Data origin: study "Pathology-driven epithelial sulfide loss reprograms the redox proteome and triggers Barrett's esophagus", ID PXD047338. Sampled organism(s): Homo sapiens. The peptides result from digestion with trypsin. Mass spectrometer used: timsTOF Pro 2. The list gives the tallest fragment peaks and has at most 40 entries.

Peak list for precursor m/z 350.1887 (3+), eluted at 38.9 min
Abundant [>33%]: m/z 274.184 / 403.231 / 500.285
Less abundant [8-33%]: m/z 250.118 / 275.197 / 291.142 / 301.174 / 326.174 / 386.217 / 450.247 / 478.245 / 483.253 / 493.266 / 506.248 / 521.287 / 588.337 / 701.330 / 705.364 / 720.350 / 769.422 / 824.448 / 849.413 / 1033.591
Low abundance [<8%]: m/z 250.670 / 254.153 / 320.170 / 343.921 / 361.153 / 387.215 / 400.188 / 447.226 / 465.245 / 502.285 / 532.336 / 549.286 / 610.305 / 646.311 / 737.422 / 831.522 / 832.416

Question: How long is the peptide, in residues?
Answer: 8 residues in total.

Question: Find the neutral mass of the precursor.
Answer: Applying (m/z − 1.00728) × 3 yields 1047.544 Da.

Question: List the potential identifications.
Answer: AKWYPEVR [high, 98%]

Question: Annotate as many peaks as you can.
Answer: y2 (274.184), b3 (386.217), y3 (403.231), internal-KWY (478.245), y4-NH3 (483.253), y4 (500.285), a4 (521.287), b4 (549.286), y5-NH3 (646.311), y6 (849.413)

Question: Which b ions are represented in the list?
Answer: b3 and b4.

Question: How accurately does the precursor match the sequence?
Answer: The error is -5.6 ppm, given a calculated m/z of 350.1907.